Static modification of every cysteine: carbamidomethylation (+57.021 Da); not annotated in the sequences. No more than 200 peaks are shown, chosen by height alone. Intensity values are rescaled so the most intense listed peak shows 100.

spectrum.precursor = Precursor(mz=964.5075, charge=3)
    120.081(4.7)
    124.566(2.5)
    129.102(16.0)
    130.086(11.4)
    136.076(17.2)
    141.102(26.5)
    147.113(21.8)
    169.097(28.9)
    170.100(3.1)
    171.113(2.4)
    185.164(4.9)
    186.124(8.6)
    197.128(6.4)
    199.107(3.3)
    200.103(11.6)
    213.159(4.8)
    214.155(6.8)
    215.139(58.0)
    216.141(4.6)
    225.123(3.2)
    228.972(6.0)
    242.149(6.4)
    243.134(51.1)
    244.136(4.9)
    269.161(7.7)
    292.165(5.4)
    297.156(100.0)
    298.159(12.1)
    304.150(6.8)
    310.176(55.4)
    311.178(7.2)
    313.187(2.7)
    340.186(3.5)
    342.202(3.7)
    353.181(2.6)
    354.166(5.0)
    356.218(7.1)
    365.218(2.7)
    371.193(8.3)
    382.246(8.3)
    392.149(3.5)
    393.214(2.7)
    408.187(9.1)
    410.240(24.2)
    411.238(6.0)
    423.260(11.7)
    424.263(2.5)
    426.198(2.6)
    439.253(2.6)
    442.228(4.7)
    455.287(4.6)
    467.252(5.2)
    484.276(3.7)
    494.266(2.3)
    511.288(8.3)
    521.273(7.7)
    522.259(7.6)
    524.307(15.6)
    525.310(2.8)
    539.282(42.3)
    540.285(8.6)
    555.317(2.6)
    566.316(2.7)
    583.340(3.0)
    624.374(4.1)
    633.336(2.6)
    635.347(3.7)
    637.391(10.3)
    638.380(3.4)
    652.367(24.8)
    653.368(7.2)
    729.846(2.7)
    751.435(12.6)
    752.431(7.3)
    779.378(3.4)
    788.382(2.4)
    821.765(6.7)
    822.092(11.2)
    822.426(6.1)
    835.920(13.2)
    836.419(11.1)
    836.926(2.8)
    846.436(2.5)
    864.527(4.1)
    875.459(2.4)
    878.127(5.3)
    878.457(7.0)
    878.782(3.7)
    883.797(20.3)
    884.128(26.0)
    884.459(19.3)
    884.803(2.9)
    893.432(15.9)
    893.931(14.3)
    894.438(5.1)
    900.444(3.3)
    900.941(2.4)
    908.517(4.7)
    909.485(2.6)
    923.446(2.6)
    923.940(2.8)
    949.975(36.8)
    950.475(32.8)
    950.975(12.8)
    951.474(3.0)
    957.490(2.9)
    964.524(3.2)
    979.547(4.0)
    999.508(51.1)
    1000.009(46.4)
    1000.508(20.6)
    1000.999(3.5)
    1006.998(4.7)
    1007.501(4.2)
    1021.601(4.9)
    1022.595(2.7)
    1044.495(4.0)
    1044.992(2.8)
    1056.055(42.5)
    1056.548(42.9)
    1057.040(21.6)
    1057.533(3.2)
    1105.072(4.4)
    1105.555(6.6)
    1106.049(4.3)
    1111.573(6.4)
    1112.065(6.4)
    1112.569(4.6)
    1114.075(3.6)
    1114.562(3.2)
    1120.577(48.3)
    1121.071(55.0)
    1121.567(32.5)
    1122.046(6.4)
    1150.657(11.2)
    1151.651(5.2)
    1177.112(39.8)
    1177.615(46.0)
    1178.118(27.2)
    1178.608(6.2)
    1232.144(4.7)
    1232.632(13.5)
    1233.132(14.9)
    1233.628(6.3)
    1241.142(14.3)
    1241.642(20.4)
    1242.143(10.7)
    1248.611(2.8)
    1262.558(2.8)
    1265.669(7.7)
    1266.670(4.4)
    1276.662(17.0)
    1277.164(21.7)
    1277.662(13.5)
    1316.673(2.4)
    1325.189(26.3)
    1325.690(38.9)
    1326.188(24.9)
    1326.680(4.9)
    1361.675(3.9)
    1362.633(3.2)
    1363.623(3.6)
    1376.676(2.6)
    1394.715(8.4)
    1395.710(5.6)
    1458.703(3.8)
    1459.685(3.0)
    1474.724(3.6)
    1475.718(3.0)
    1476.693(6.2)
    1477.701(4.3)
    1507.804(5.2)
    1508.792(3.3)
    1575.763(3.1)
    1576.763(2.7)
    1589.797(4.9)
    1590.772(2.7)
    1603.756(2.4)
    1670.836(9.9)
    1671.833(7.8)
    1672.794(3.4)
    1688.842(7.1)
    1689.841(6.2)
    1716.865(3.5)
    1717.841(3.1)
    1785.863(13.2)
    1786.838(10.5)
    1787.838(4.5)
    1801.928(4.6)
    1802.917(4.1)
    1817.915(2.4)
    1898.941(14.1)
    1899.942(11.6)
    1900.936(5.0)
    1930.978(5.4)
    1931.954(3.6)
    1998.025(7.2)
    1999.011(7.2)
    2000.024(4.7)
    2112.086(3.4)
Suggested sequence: IEPAQLEIVLDM(diox)LEDELRDITIYK, 90%
Theoretical neutral mass: 2890.4885 Da
Bonds covered: 20 of 23
Annotated peaks:
y(1)-H2O 129.102
y(1)-NH3 130.086
immonium Y 136.076
PA-CO internal 141.102
y(1) 147.113
PA internal 169.097
PA internal isotope 170.100
IV-CO internal 185.164
AQ internal 200.103
IV internal 213.159
QL-CO internal 214.155
a(2) 215.139
a(2) isotope 216.141
b(2)-H2O 225.123
QL internal 242.149
b(2) 243.134
b(2) isotope 244.136
y(2)-H2O 292.165
PAQ internal 297.156
PAQ internal isotope 298.159
y(2) 310.176
y(2) isotope 311.178
AQL internal 313.187
b(3) 340.186
EIV internal 342.202
QLE-H2O internal 353.181
LEI internal 356.218
QLE internal 371.193
LDM(diox) internal 392.149
b(4)-H2O 393.214
PAQL internal 410.240
y(3) 423.260
y(3) isotope 424.263
EPAQ internal 426.198
AQLE internal 442.228
LEIV internal 455.287
QLEI internal 484.276
a(5) 511.288
b(5)-H2O 521.273
b(5)-NH3 522.259
y(4) 524.307
y(4) isotope 525.310
b(5) 539.282
b(5) isotope 540.285
a(6) 624.374
y(10) 2+ 633.336
y(5) 637.391
b(6) 652.367
b(6) isotope 653.368
y(13) 2+ 835.920
y(13) 2+ isotope 836.419
y(13) 2+ 2nd isotope 836.926
y(22) 3+ 883.797
y(22) 3+ isotope 884.128
y(22) 3+ 2nd isotope 884.459
y(14) 2+ 893.432
y(14) 2+ isotope 893.931
y(14) 2+ 2nd isotope 894.438
y(7) 908.517
y(15) 2+ 949.975
y(15) 2+ isotope 950.475
y(15) 2+ 2nd isotope 950.975
y(15) 2+ 3rd isotope 951.474
y(16) 2+ 999.508
y(16) 2+ isotope 1000.009
y(16) 2+ 2nd isotope 1000.508
y(8) 1021.601
y(17) 2+ 1056.055
y(17) 2+ isotope 1056.548
y(18)-H2O 2+ 1111.573
y(18) 2+ 1120.577
y(18) 2+ isotope 1121.071
y(18) 2+ 2nd isotope 1121.567
y(19) 2+ 1177.112
y(19) 2+ isotope 1177.615
y(19) 2+ 2nd isotope 1178.118
y(20)-H2O 2+ 1232.144
y(20)-NH3 2+ 1232.632
y(20)-NH3 2+ isotope 1233.132
y(20)-NH3 2+ 2nd isotope 1233.628
y(20) 2+ 1241.142
y(20) 2+ isotope 1241.642
y(20) 2+ 2nd isotope 1242.143
y(10) 1265.669
y(10) isotope 1266.670
y(21) 2+ 1276.662
y(21) 2+ isotope 1277.164
y(21) 2+ 2nd isotope 1277.662
y(22)-NH3 2+ 1316.673
y(22) 2+ 1325.189
y(22) 2+ isotope 1325.690
y(22) 2+ 2nd isotope 1326.188
y(22) 2+ 3rd isotope 1326.680
y(11) 1394.715
y(11) isotope 1395.710
y(12) 1507.804
y(13) 1670.836
y(13) isotope 1671.833
y(14) 1785.863
y(15) 1898.941
y(15) isotope 1899.942
y(15) 2nd isotope 1900.936
y(16) 1998.025

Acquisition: Recorded for this sample: organism: Metallosphaera javensis and Candidatus Micrarchaeota ARM-1; material: whole cells; treatment: co-culture with symbiont ARM-1. For digestion, trypsin was used. Peptides were fragmented with HCD and the spectra were recorded on Orbitrap Exploris 480.